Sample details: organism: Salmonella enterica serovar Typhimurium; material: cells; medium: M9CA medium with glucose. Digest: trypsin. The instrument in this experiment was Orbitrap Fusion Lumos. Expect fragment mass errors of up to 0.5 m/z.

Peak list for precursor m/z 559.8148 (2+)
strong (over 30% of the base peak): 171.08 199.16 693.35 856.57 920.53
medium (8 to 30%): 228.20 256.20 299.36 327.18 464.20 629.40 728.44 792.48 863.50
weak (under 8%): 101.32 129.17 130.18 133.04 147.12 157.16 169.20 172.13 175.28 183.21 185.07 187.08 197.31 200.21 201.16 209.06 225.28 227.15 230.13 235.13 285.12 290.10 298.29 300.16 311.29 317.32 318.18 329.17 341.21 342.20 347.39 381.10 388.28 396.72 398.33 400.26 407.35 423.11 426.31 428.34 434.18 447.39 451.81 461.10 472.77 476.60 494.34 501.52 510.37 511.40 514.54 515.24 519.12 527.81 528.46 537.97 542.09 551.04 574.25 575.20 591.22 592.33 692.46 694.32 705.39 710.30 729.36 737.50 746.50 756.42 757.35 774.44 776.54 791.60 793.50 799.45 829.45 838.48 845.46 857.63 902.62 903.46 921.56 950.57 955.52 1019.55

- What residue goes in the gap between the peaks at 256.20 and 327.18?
  A gap of 70.98 fits alanine (A), residue mass 71.04.

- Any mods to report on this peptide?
  Yes. Modification(s): oxidation on M8.

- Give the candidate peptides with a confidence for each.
  VVGAVTQM[Oxidation]GLK
Certainty: 99%

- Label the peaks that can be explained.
  147.12 is y1 +K; 317.32 is y3 +GL; 464.20 is y4 +M[Oxidation]; 592.33 is y5 +Q; 693.35 is y6 +T; 792.48 is y7 +V; 396.72 is y7^2; 863.50 is y8 +A; 920.53 is y9 +G; 1019.55 is y10 +V; 199.16 is b2 +VV; 256.20 is b3 +G; 327.18 is b4 +A; 426.31 is b5 +V; 129.17 is y1-H2O; 955.52 is b10-NH3; 171.08 is a2; 228.20 is a3; 299.36 is a4 or y3-H2O; 694.32 is y6+i; 793.50 is y7+i; 921.56 is y9+i

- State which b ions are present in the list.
  b2, b3, b4 and b5.